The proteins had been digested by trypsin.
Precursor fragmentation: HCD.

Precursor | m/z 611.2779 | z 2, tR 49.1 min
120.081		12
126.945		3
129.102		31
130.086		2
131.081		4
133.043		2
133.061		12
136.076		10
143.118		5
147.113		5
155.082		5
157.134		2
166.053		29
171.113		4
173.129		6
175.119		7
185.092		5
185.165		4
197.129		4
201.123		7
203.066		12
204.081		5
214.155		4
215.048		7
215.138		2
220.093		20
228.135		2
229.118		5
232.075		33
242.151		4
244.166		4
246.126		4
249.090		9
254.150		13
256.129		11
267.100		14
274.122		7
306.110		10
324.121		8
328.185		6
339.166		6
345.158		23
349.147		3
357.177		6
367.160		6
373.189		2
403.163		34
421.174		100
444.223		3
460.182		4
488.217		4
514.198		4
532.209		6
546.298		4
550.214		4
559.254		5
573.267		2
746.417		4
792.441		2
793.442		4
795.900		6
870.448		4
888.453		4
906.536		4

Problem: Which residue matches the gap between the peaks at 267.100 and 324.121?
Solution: The difference is 57.021, which corresponds to glycine (G), residue mass 57.021.

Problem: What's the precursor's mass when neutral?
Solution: M = (m/z − 1.00728) × 2 = 1220.541 Da.

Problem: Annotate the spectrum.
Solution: 166.05 = y1 +M(ox); 267.10 = y2 +T; 324.12 = y3 +G; 421.17 = y4 +P; 550.21 = y5 +E; 232.08 = b2 +AC(cam); 345.16 = b3 +L; 444.22 = b4 +V; 559.25 = b5 +D; 249.09 = y2-H2O; 306.11 = y3-H2O; 357.18 = y4-CH4SO; 403.16 = y4-H2O; 532.21 = y5-H2O; 204.08 = a2; 155.08 = int(PG); 201.12 = int(DL-CO); 229.12 = int(DL); 246.13 = int(C(cam)L-CO); 256.13 = int(PGT); 274.12 = int(C(cam)L); 328.19 = int(LVD); 373.19 = int(C(cam)LV); 488.22 = int(C(cam)LVD); 133.04 = immonium C(cam)

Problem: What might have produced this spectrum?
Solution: AC(cam)LVDLEPGTM(ox)
Certainty: 99%

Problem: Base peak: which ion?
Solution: For m/z 421.174, the assignment is y4: the last 4 residues (PGTM), charge 1+.

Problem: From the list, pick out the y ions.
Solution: y1, y2, y3, y4 and y5.